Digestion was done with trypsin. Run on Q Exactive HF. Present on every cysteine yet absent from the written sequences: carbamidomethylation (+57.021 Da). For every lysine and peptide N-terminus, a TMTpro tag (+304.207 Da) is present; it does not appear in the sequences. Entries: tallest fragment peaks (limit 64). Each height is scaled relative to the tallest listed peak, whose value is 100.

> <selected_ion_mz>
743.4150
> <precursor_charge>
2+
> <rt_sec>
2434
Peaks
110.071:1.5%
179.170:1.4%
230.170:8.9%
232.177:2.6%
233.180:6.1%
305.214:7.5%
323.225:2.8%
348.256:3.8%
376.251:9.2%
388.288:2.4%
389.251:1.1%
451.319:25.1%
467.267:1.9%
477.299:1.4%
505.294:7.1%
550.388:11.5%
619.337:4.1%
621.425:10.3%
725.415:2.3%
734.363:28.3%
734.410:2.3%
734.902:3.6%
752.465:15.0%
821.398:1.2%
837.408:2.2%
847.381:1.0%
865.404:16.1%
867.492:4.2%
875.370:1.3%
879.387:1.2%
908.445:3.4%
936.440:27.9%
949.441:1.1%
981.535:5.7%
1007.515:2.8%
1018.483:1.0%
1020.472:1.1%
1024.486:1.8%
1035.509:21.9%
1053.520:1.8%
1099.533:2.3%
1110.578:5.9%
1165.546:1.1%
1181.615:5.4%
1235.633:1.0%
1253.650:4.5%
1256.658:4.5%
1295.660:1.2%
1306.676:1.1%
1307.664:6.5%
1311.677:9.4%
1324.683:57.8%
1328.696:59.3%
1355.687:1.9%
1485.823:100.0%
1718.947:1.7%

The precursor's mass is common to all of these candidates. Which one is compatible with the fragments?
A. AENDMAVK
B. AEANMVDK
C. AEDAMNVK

Candidate A. Ion matches (b and y): 14 for A, 7 for B and 8 for C.

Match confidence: confident
What each peak is: cleaved tag 305.214 | a1 348.256 | b1 376.251 | y1 451.319 | a2 477.299 | b2 505.294 | y2 550.388 | b3 619.337 | y3 621.425 | b4 734.363 | prec-H2O²⁺ 734.410 | prec-NH3²⁺ 734.902 | y4 752.465 | a5 837.408 | b5 865.404 | y5 867.492 | a6 908.445 | b6 936.440 | y6 981.535 | a7 1007.515 | b7-NH3 1018.483 | b7 1035.509 | y7 1110.578 | prec 1485.823